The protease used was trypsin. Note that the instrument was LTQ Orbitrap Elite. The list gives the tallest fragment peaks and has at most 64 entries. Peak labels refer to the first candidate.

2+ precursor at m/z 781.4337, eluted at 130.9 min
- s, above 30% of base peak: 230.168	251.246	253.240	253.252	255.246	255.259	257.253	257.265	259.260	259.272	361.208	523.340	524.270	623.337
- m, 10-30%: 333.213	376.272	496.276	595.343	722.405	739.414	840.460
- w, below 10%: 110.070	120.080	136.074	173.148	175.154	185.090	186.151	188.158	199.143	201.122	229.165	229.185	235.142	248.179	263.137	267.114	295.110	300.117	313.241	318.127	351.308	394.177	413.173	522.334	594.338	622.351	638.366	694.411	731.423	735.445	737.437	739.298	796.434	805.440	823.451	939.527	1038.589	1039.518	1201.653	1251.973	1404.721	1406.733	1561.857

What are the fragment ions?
{"120.080": "F immonium", "136.074": "Y immonium", "230.168": "tag ion", "300.117": "internal-TTD-H2O", "318.127": "internal-TTD", "333.213": "a1", "361.208": "b1", "376.272": "y1", "496.276": "a2", "523.340": "y2", "524.270": "b2", "595.343": "a3", "623.337": "b3", "638.366": "y3", "694.411": "a4", "722.405": "b4", "739.414": "y4", "805.440": "b5-H2O", "823.451": "b5", "840.460": "y5", "939.527": "y6", "1038.589": "y7", "1039.518": "b7", "1201.653": "y8", "1561.857": "parent"}

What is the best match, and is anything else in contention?
1. (+229.16)-MYVVTTDFK(+229.16)	99%

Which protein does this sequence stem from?
VWFD domain-containing protein (MGAL_10B092382A, A0A8B6HNF8), residues 882 to 890.

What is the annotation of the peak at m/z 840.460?
The peak at m/z 840.460 is y5: the last 5 residues (TTDFK), charge 1+.

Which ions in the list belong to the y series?
y1, y2, y3, y4, y5, y6, y7 and y8.